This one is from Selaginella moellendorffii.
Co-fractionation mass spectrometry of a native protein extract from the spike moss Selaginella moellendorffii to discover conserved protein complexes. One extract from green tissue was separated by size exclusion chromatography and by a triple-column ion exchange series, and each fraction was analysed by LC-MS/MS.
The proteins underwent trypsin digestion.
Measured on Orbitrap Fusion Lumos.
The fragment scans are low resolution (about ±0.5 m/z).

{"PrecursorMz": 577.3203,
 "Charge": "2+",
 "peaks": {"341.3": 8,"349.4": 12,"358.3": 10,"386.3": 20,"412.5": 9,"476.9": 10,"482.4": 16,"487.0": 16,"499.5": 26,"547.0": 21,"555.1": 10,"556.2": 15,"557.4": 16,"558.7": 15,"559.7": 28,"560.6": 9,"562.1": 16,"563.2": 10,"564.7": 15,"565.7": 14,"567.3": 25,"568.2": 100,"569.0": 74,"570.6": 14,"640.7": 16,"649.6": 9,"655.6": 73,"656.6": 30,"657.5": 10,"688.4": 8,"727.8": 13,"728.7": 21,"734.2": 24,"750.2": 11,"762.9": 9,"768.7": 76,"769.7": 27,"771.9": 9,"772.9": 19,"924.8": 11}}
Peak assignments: 655.6 is y6; 768.7 is y7; 924.8 is y9; 386.3 is b4; 499.5 is b5; 482.4 is b5-17; 358.3 is a4; 568.2 is prec-18^2; 656.6 is y6 M+1; 769.7 is y7 M+1
Peptide candidates:
* DNGVLPVNGIR (fairly high)
Modifications: none | Monoisotopic mass: 1152.6251 Da | Precursor mass error: +0.8 ppm | Intensity explained: 45% | Cleavages seen: 3 of 10 | Stretches of unproven order: D1-N2, G3-V4, P6-R11